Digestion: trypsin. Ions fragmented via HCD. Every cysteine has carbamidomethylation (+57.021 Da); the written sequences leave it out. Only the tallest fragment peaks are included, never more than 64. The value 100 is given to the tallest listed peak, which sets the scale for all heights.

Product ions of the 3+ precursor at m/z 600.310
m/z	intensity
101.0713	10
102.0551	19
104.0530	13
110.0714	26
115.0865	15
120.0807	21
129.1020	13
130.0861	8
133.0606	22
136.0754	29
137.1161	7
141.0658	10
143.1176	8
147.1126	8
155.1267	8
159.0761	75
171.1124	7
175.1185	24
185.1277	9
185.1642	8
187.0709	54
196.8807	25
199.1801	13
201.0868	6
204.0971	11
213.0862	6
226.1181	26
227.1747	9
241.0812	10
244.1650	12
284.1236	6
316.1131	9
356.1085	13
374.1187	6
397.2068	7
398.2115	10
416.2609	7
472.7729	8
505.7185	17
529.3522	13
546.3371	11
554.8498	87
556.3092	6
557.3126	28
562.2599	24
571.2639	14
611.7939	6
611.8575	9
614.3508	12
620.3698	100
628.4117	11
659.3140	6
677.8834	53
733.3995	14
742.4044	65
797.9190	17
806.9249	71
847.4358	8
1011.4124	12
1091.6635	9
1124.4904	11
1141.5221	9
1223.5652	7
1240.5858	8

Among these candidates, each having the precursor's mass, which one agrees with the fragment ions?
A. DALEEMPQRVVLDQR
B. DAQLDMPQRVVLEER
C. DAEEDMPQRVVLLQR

C (DAEEDMPQRVVLLQR).

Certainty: 0.99
Annotation: 620.3698 (y(10)++); 554.8498 (y(9)++); 159.0761 (a(2)); 806.9249 (y(13)++); 742.4044 (y(12)++); 187.0709 (b(2)); 677.8834 (y(11)++); 226.1181 (int PQ); 175.1185 (y(1)); 102.0551 (E immonium); 797.9190 (y(13)-H2O++); 733.3995 (y(12)-H2O++); 104.0530 (M immonium); 356.1085 (int EED-H2O); 199.1801 (int LL-CO); 628.4117 (y(5)); 546.3371 (y(9)-NH3++); 101.0713 (Q immonium); 611.8575 (y(10)-NH3++); 316.1131 (b(3)); 227.1747 (int LL); 1091.6635 (y(9)-NH3); 416.2609 (y(3)); 201.0868 (int AE); 374.1187 (int EED)